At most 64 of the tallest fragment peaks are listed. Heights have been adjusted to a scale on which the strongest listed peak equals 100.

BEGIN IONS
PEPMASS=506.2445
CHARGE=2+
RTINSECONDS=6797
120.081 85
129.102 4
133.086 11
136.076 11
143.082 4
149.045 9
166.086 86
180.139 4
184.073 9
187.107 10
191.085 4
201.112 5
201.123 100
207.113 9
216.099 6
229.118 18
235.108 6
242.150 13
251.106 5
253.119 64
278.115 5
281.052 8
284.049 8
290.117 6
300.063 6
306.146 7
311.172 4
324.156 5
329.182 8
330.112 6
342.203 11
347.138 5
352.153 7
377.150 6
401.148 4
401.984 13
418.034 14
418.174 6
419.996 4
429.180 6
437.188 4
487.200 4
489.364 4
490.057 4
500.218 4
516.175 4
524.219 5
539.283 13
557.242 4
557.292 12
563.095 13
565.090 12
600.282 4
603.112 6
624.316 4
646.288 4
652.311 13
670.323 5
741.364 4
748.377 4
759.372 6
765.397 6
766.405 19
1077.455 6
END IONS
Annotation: imm F (120.081) | y1 (166.086) | a2 (201.123) | internal QS (216.099) | b2 (229.118) | y2-H2O (235.108) | internal IQ (242.150) | y2 (253.119) | internal SMA (290.117) | y3-H2O (306.146) | internal IQS-H2O (311.172) | y3 (324.156) | internal IQS (329.182) | b3 (342.203) | internal QSM (347.138) | internal SMAS (377.150) | internal QSMA (418.174) | y4-H2O (437.188) | y5-H2O (524.219) | b5-H2O (539.283) | b5 (557.292) | b6-H2O (670.323) | b7-H2O (741.364) | b7 (759.372)
Top candidate: DIIQSMASF (0.99)
Calculated monoisotopic mass: 1010.4743 Da; Error: +0.2 ppm; Source protein: BBSome complex member BBS2 (BBS2, Q9BXC9); Protein's organism: Homo sapiens; Residues whose order the peaks leave open: D1-I2, Q4-S5

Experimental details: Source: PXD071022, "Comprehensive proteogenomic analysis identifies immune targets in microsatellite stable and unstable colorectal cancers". Organism of origin: Homo sapiens. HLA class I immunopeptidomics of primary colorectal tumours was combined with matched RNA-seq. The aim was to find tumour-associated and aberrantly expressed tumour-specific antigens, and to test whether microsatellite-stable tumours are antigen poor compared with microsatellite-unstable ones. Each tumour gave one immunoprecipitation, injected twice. Recorded for this sample: material: primary tumor tissue (colon); clinical group: colorectal adenocarcinoma; extract: HLA class I peptides (W6/32 immunoprecipitation). Prep note: protease digestion skipped. The mass spectrometer was Orbitrap Ascend.